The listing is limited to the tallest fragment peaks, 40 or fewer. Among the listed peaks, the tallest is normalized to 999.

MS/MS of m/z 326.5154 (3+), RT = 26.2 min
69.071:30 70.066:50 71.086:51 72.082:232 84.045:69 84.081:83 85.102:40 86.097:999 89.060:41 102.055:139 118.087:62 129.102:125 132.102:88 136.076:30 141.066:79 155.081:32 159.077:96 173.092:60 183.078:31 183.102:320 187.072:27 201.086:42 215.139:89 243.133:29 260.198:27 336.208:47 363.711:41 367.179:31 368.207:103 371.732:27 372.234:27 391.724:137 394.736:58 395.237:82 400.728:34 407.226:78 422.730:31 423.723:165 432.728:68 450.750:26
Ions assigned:
132.102,y1 +L
260.198,y2 +K
368.207,y6 2+
432.728,y7 2+ +E
243.133,b2 +LE
423.723,b7 2+
336.208,y6-CH4SO 2+
400.728,y7-CH4SO 2+
215.139,a2
173.092,EA-CO internal
183.078,EA-H2O internal
201.086,EA internal
84.045,imm E-H2O
84.081,imm K-NH3
86.097,imm L/I
102.055,imm E
Top candidate: LEAEM(ox)KKL [0.95]
Molecular formula: C42H76N10O14S; Calculated mass: 976.5263 Da; Error: -2.0 ppm; Intensity explained: 54%; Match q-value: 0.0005

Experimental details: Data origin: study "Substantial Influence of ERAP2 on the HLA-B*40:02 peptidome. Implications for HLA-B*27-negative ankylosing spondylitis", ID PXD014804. Biological source: Homo sapiens. Experimental condition: strain: HMy2.C1R transfected with HLA-B*40:02; material: B lymphoblastoid cells; extract: HLA class I-bound peptides (W6/32 immunoaffinity, acid elution). The workflow contained no protease digestion step. The peptide ions were fragmented by HCD; the mass spectrometer was Q Exactive.